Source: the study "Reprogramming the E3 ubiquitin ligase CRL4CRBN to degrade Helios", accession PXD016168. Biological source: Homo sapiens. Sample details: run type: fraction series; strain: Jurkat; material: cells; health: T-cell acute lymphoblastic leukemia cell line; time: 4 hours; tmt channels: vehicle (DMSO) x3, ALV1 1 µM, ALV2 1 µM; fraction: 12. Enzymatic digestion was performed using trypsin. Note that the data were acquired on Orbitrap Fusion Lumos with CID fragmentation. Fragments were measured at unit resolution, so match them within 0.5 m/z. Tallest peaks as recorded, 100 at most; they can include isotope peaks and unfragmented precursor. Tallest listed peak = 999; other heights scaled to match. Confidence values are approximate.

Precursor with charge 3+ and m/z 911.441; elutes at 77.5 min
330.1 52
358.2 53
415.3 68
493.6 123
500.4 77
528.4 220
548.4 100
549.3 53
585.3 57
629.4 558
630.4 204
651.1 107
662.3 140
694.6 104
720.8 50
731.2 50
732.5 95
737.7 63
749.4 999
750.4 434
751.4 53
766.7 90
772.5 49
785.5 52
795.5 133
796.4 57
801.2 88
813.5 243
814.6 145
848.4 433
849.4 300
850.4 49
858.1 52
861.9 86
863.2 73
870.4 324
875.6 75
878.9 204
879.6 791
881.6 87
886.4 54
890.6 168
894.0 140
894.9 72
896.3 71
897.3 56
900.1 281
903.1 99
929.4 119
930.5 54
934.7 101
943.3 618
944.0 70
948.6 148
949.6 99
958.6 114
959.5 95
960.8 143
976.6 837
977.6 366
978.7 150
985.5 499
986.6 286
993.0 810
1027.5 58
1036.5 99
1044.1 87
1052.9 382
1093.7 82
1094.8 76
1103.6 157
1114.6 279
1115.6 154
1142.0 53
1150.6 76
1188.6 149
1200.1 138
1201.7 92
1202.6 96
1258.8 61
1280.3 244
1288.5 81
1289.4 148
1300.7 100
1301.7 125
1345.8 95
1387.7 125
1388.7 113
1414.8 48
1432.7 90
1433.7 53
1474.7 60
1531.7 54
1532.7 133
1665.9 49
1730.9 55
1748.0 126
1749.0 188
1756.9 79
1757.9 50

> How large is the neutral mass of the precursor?
M = (m/z − 1.00728) × 3 = 2731.301 Da.

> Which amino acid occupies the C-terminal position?
Arginine (R)

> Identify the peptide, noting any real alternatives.
[+229.1629]-QGITPSYPQGSSWEHVSNNVC[+57.0215]R
Match probability: 99%
Alternatives: none in contention

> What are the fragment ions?
- 749.4: y6
- 976.6: b7
- 943.3: b15^2+
- 629.4: b4
- 985.5: y8
- 750.4: y6 M+1
- 848.4: y7
- 1052.9: y18^2+
- 977.6: b7 M+1
- 849.4: y7 M+1
- 986.6: y8 M+1
- 1114.6: y9
- 813.5: b6
- 528.4: b3
- 630.4: b4 M+1
- 878.9: y15^2+
- 1115.6: y9 M+1
- 948.6: a7
- 814.6: b6 M+1
- 960.8: y16^2+
- 662.3: y5
- 1200.1: b20^2+
- 795.5: b6-H2O
- 1748.0: b14
- 1387.7: y11
- 493.6: y8^2+
- 958.6: b7-H2O
- 1388.7: y11 M+1
- 651.1: y10^2+
- 694.6: y11^2+
- 548.4: y4
- 1300.7: y10
- 1036.5: b17^2+
- 1345.8: b11
- 1201.7: b9
- 1432.7: b12
- 801.2: b13-H2O^2+
- 1756.9: y15
- 500.4: a3
- 415.3: b2
- 737.7: y12^2+
- 1258.8: b10
- 1474.7: y12
- 1730.9: b14-NH3
- 1531.7: y13
- 1433.7: b12 M+1
- 358.2: b1
- 785.5: a6
- 1757.9: y15 M+1
- 1414.8: b12-H2O

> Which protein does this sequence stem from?
Tectonin beta-propeller repeat-containing protein 1 (TECPR1, Q7Z6L1), residues 1059 to 1080.